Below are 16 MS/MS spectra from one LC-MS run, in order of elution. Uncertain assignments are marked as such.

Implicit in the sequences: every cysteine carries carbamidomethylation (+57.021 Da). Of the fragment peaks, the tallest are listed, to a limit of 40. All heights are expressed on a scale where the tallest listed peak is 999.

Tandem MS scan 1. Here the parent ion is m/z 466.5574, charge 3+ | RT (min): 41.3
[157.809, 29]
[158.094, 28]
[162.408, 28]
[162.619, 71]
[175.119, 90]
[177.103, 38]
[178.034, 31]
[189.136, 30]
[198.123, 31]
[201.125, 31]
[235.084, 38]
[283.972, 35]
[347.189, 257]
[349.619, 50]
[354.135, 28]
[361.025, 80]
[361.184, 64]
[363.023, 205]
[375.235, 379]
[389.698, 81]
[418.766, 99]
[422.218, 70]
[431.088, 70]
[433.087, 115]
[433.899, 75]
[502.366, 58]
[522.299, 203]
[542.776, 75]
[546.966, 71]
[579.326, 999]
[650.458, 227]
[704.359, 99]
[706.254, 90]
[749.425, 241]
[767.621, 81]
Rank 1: SKS(ph)HEGLGFSIR (more likely than not, 80%) or S(ph)KSHEGLGFSIR (less likely, 20%)
The fragments leave the site open.
Fragment matches for the leading candidate: 175.119 [y1], 375.235 [y3], 522.299 [y4], 579.326 [y5], 749.425 [y7], 706.254 [b6], 158.094 [y1-NH3], 542.776 [y10-H3PO4 2+], 198.123 [b2-H2O], 422.218 [b4-H3PO4], 361.184 [b7-H3PO4 2+], 389.698 [b8-H3PO4 2+], 433.899 [p-H3PO4 3+], 201.125 [internal SI]

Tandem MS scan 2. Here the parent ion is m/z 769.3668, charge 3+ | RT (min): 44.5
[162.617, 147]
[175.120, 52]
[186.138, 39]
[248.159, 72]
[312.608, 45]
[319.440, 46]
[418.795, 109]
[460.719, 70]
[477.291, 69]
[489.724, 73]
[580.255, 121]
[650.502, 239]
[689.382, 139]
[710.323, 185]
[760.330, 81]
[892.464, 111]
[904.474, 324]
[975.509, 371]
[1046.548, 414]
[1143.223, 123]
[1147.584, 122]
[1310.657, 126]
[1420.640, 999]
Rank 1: KRS(ph)PTQSMYTAASQAQIETK (more likely than not, 65%) or KRSPTQS(ph)MYTAASQAQIETK (less likely, 10%) or KRSPT(ph)QSMYTAASQAQIETK (less likely, 10%)
The fragments leave the site open.
Fragment matches for the leading candidate: 248.159 [y2], 689.382 [y6], 904.474 [y8], 975.509 [y9], 1046.548 [y10], 1147.584 [y11], 1310.657 [y12], 580.255 [b9 2+]

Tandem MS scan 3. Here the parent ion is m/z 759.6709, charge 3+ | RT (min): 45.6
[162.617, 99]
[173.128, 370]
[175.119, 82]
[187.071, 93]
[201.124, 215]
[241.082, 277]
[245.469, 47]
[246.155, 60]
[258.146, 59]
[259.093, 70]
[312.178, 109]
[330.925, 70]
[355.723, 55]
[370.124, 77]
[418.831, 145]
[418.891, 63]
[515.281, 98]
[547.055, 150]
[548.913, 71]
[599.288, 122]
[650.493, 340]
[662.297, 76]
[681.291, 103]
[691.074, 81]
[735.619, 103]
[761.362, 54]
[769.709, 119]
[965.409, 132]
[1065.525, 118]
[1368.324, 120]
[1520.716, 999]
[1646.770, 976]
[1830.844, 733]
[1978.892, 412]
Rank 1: SLFGQGS(ph)PQSSHSNLASAEHR (about even, 60%) or SLFGQGSPQSSHS(ph)NLASAEHR (less likely, 10%) or SLFGQGSPQSS(ph)HSNLASAEHR (less likely, 10%) or SLFGQGSPQS(ph)SHSNLASAEHR (less likely, 5%)
The fragments leave the site open.
Fragment matches for the leading candidate: 175.119 [y1], 312.178 [y2], 599.288 [y5], 1520.716 [y14], 965.409 [y18 2+], 201.124 [b2], 1646.770 [y16-H3PO4], 1978.892 [y19-H3PO4], 173.128 [a2]

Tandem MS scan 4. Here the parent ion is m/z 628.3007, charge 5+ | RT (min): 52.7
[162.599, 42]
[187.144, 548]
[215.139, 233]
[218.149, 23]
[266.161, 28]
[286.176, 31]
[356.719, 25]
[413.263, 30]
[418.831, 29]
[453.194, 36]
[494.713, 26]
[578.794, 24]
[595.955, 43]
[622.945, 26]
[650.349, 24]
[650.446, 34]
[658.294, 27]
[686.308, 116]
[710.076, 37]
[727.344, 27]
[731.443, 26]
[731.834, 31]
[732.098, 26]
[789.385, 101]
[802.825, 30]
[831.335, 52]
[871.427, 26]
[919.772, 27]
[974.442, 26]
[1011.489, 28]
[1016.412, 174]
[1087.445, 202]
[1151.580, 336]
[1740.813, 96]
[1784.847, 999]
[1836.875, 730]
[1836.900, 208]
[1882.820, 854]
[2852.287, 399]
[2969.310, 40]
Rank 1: TLAPGSHAEHDGQPYCHKPCYAVLFGPK (about even, 60%) or other (about even, 40%)
Fragment matches: 731.443 [y7], 1151.580 [y10], 1836.900 [y15], 1011.489 [y17 2+], 2852.287 [y25], 215.139 [b2], 286.176 [b3], 187.144 [a2], 686.308 [internal PYCHK]

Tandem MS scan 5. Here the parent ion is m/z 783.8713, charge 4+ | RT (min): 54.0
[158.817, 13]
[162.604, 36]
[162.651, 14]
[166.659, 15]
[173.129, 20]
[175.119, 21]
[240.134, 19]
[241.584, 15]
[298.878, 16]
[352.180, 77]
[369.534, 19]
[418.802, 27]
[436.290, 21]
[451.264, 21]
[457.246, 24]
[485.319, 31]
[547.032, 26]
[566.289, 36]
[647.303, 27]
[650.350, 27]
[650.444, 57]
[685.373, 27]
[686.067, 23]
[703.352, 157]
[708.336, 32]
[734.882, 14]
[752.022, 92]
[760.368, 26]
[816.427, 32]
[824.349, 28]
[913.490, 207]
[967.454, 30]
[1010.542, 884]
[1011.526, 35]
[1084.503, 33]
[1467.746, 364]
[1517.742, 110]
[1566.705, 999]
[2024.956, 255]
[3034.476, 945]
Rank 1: SLKRPNADSDEEEDKGS(ph)IAPPIHDIYR (about even, 50%) or SLKRPNADS(ph)DEEEDKGSIAPPIHDIYR (less likely, 35%) or other (less likely, 15%)
The fragments leave the site open.
Fragment matches for the leading candidate: 175.119 [y1], 451.264 [y3], 566.289 [y4], 703.352 [y5], 352.180 [y5 2+], 816.427 [y6], 913.490 [y7], 457.246 [y7 2+], 1010.542 [y8], 485.319 [b4], 2024.956 [b19-H3PO4], 173.129 [a2]

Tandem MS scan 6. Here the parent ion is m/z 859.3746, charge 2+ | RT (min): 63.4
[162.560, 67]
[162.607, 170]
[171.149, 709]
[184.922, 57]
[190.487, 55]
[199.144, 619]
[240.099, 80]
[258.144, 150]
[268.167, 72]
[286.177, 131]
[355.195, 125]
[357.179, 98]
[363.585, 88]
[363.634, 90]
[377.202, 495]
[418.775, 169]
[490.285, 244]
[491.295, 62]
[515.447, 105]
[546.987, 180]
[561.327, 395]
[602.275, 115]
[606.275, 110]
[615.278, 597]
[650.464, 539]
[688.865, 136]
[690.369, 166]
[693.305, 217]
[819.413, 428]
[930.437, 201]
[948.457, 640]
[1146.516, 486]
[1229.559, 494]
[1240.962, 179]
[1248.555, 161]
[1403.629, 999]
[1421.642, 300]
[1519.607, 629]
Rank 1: VVSSTS(ph)EEEEALTEK (highly likely, 90%)
Mods: phosphorylation on S6
Chemical formula: C67H113N16O34P
Fragment matches: 377.202 [y3], 490.285 [y4], 561.327 [y5], 690.369 [y6], 819.413 [y7], 948.457 [y8], 1519.607 [y13], 199.144 [b2], 286.177 [b3], 258.144 [y2-H2O], 930.437 [y8-H2O], 1146.516 [y10-H3PO4], 1421.642 [y13-H3PO4], 268.167 [b3-H2O], 355.195 [b4-H2O], 171.149 [a2]

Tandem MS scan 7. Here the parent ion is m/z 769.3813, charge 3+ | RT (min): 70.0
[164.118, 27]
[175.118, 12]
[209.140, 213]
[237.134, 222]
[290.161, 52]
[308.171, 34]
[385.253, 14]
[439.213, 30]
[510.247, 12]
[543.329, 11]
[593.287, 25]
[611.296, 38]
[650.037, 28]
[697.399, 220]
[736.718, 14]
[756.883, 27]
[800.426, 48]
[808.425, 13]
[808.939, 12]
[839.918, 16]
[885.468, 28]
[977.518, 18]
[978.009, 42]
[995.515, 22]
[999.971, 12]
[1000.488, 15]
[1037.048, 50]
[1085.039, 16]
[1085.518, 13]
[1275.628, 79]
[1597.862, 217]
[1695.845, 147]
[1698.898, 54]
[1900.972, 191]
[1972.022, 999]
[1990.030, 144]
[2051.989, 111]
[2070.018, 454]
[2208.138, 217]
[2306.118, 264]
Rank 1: HVAMATPGPVPRPMS(ph)PGGTPLR (highly likely, 90%)
Mods: phosphorylation on S15
Chemical formula: C97H161N30O29PS2
Fragment matches: 175.118 [y1], 385.253 [y3], 543.329 [y5], 697.399 [y7], 1695.845 [y16], 999.971 [y19 2+], 2070.018 [y20], 1085.039 [y21 2+], 237.134 [b2], 308.171 [b3], 439.213 [b4], 510.247 [b5], 611.296 [b6], 1597.862 [y16-H3PO4], 839.918 [y16-NH3 2+], 1698.898 [y17-H3PO4], 885.468 [y18-H3PO4 2+], 1900.972 [y19-H3PO4], 1972.022 [y20-H3PO4], 2051.989 [y20-H2O], 290.161 [b3-H2O], 593.287 [b6-H2O], 209.140 [a2], 736.718 [p-H3PO4 3+], 2306.118 [p]

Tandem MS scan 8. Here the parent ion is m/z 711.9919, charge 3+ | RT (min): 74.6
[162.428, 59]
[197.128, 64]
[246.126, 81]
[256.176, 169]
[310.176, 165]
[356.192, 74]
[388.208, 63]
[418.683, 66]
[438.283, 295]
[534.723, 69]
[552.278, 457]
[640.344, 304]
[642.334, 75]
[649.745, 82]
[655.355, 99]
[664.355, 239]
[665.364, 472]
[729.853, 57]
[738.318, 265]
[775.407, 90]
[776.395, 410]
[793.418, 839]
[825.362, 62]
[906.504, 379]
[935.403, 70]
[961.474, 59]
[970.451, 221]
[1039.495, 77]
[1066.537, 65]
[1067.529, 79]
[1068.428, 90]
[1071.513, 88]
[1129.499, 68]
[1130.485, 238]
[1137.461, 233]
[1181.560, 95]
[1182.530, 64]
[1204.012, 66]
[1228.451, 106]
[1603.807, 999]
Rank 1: RVS(ph)ISDSQDCIQLNQYK (highly likely, 90%) or RVSIS(ph)DSQDCIQLNQYK (less likely, 10%)
The fragments leave the site open.
Mods: phosphorylation on S3
Chemical formula: C85H141N26O34PS
Fragment matches for the leading candidate: 310.176 [y2], 552.278 [y4], 665.364 [y5], 793.418 [y6], 906.504 [y7], 1066.537 [y8], 1181.560 [y9], 256.176 [b2], 738.318 [b6], 825.362 [b7], 1068.428 [b9], 534.723 [b9 2+], 1228.451 [b10], 776.395 [y6-NH3], 438.283 [b4-H3PO4], 640.344 [b6-H3PO4], 935.403 [b8-H2O], 970.451 [b9-H3PO4], 1130.485 [b10-H3PO4], 356.192 [internal QLN]

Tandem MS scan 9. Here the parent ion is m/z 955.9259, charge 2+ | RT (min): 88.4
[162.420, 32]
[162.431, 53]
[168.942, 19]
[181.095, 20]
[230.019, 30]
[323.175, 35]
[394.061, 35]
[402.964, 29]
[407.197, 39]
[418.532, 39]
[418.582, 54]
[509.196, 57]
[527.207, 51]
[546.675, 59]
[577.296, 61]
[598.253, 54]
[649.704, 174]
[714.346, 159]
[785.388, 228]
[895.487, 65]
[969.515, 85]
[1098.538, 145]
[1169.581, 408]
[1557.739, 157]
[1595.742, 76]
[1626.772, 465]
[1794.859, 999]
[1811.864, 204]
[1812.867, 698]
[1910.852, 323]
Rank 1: VSS(ph)DSSVAEALAHSDSLR (about even, 55%) or VS(ph)SDSSVAEALAHSDSLR (less likely, 15%) or VSSDS(ph)SVAEALAHSDSLR (less likely, 10%) or other (less likely, 20%)
The fragments leave the site open.
Fragment matches for the leading candidate: 577.296 [y5], 714.346 [y6], 785.388 [y7], 969.515 [y9], 1098.538 [y10], 1169.581 [y11], 1557.739 [y15], 1626.772 [y16-H3PO4]

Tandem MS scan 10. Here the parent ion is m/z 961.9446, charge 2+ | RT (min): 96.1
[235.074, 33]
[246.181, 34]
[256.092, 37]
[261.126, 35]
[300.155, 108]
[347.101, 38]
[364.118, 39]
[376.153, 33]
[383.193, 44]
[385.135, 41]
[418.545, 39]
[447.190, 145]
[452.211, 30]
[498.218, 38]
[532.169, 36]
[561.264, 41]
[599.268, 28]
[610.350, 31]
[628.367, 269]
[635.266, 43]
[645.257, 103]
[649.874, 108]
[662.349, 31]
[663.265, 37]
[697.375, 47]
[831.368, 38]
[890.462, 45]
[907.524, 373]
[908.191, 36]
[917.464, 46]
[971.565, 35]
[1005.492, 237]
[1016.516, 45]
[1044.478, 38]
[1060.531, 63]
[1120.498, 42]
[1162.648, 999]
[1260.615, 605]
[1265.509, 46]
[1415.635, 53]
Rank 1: ADIM(ox)SEPSAPIS(ph)PGLDVK (highly likely, 90%)
Mods: oxidation on M4 and phosphorylation on S12
Chemical formula: C79H132N19O32PS
Fragment matches: 246.181 [y2], 628.367 [y6], 1005.492 [y9], 1260.615 [y12], 300.155 [b3], 447.190 [b4], 663.265 [b6], 610.350 [y6-H2O], 907.524 [y9-H3PO4], 1162.648 [y12-H3PO4], 383.193 [b4-CH4SO], 599.268 [b6-CH4SO], 645.257 [b6-H2O], 635.266 [a6], 235.074 [internal M(ox)S], 261.126 [internal IM(ox)], 364.118 [internal M(ox)SE], 376.153 [internal DIM(ox)]

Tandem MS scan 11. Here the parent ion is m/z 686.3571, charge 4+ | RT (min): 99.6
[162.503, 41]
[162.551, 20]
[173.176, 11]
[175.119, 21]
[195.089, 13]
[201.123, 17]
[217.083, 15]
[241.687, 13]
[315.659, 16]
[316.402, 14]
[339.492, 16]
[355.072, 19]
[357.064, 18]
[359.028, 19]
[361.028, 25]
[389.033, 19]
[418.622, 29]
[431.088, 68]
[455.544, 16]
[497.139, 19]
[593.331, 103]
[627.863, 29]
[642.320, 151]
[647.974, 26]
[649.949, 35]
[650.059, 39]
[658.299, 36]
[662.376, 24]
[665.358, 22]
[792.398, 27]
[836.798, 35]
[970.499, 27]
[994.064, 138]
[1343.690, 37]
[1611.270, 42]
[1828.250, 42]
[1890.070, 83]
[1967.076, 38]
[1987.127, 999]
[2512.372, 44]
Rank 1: HGS(ph)VASHPPVQIEELVERPGGVLVR (about even, 45%) or HGSVAS(ph)HPPVQIEELVERPGGVLVR (less likely, 15%) or other (about even, 40%)
The fragments leave the site open.
Fragment matches for the leading candidate: 175.119 [y1], 1890.070 [y17], 1987.127 [y18], 994.064 [y18 2+], 195.089 [b2], 658.299 [b7-H3PO4]

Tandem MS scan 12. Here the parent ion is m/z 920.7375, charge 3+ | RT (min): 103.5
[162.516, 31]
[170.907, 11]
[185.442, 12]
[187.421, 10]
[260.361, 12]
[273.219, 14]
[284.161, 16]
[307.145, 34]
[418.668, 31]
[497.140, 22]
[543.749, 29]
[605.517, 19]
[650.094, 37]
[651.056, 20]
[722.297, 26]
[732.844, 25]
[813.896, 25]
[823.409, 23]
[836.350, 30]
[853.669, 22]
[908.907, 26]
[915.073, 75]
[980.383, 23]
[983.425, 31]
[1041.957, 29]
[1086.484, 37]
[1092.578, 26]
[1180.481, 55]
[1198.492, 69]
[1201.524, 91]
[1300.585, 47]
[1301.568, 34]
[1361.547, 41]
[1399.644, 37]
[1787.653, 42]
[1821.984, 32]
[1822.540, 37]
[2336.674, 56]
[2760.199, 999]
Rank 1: DRCEAFGFNTYVVDGHDVEELCK (highly likely, 90%)
Mods: only the fixed ones
Chemical formula: C118H174N32O41S2
Fragment matches: 307.145 [y2], 1086.484 [y9], 543.749 [y9 2+], 1201.524 [y10], 1300.585 [y11], 1399.644 [y12], 836.350 [b7], 418.668 [b7 2+], 1198.492 [b10], 1361.547 [b11], 1041.957 [b18 2+], 1180.481 [b10-H2O], 722.297 [b12-NH3 2+], 983.425 [b17-H2O 2+], 915.073 [p-NH3 3+], 2760.199 [p]

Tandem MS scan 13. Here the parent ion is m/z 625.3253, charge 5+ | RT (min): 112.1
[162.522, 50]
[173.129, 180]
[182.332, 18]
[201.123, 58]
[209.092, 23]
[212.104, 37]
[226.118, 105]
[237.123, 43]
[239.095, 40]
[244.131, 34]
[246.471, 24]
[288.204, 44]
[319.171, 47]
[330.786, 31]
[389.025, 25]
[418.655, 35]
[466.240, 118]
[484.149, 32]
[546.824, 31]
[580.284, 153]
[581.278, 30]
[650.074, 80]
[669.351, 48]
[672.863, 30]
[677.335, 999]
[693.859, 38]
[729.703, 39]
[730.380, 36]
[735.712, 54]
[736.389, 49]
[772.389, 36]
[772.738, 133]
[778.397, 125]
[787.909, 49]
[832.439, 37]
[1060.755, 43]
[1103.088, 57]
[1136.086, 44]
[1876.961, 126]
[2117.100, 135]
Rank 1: DKEGNKPLDKPEQFLHQLSQIPNFSGR (highly likely, 90%)
Mods: none
Chemical formula: C138H216N40O43
Fragment matches: 319.171 [y3], 466.240 [y4], 580.284 [y5], 677.335 [y6], 244.131 [b2], 1876.961 [b16], 735.712 [b19 3+], 778.397 [b20 3+], 226.118 [b2-H2O], 173.129 [internal LS-CO], 201.123 [internal LS], 212.104 [internal PN]

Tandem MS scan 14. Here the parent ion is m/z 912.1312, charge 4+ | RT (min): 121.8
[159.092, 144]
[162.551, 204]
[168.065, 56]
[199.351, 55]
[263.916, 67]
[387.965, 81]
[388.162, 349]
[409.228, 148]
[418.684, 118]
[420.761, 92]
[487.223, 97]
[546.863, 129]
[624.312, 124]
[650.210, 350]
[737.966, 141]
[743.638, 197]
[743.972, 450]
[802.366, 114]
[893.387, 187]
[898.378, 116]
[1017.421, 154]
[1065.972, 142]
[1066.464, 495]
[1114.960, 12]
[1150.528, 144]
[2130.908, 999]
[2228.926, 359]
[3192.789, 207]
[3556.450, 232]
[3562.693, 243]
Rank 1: NSWVADIQDCIDPGDS(ph)GDDIELASCAHSQPHR (about even, 50%) or NSWVADIQDCIDPGDSGDDIELAS(ph)CAHSQPHR (less likely, 5%) or other (about even, 45%)
The fragments leave the site open.
Fragment matches for the leading candidate: 409.228 [y3], 624.312 [y5], 1150.528 [y10], 2228.926 [y20], 1114.960 [y20 2+], 743.638 [y20 3+], 388.162 [b3], 487.223 [b4], 802.366 [y14-NH3 2+], 1017.421 [y19-H3PO4 2+], 2130.908 [y20-H3PO4], 1065.972 [y20-H3PO4 2+], 159.092 [immonium W], 743.972 [y20 3+ isotope]

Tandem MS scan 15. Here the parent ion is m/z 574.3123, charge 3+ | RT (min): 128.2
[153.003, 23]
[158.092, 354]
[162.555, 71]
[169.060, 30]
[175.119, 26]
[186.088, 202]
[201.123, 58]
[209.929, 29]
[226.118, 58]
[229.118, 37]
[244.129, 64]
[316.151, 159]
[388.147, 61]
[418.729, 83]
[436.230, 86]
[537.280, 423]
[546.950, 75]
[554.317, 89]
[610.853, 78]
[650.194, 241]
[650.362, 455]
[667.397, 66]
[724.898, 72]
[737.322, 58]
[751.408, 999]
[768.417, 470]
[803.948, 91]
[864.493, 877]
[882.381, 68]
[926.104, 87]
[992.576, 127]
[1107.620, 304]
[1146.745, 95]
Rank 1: NASDIIDKLTLTFNR (almost certain, 99%)
Mods: none
Chemical formula: C75H125N21O25
Fragment matches: 175.119 [y1], 436.230 [y3], 537.280 [y4], 650.362 [y5], 751.408 [y6], 864.493 [y7], 992.576 [y8], 1107.620 [y9], 554.317 [y9 2+], 610.853 [y10 2+], 667.397 [y11 2+], 724.898 [y12 2+], 768.417 [y13 2+], 803.948 [y14 2+], 186.088 [b2], 388.147 [b4], 169.060 [b2-NH3], 158.092 [a2], 201.123 [internal DI-CO], 229.118 [internal DI], 244.129 [internal DK], 316.151 [internal SDI]

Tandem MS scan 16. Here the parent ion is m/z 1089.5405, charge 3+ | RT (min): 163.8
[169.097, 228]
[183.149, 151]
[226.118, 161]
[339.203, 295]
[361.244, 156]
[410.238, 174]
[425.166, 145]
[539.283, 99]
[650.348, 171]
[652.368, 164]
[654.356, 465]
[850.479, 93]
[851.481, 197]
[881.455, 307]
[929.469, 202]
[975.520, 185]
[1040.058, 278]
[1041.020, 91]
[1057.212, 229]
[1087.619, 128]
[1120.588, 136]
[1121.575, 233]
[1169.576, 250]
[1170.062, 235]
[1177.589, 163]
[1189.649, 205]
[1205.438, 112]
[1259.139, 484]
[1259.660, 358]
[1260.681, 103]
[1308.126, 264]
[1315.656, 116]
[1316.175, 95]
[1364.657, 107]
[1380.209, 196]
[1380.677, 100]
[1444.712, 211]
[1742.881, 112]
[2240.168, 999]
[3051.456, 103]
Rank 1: APIQELYNPALESVASLDDLQRS(ph)WETLK (about even, 50%) or APIQELYNPALESVAS(ph)LDDLQRSWETLK (less likely, 30%) or APIQELYNPALES(ph)VASLDDLQRSWETLK (less likely, 10%)
The fragments leave the site open.
Fragment matches for the leading candidate: 361.244 [y3], 1169.576 [y20 2+], 1308.126 [y22 2+], 1364.657 [y23 2+], 169.097 [b2], 410.238 [b4], 539.283 [b5], 652.368 [b6], 929.469 [b8], 1742.881 [y15-H3PO4], 2240.168 [y20-H3PO4], 1120.588 [y20-H3PO4 2+], 1177.589 [y21-H3PO4 2+], 1259.139 [y22-H3PO4 2+], 1315.656 [y23-H3PO4 2+], 1380.209 [y24-H3PO4 2+], 339.203 [internal PIQ]

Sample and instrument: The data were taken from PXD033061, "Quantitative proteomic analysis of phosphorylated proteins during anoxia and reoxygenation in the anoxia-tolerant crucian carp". Source species: Carassius carassius. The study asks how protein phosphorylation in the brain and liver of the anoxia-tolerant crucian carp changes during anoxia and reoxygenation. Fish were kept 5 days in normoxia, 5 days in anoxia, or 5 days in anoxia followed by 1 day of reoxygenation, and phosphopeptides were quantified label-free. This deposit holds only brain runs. Proteolysis was carried out with trypsin. MS instrument: Q Exactive.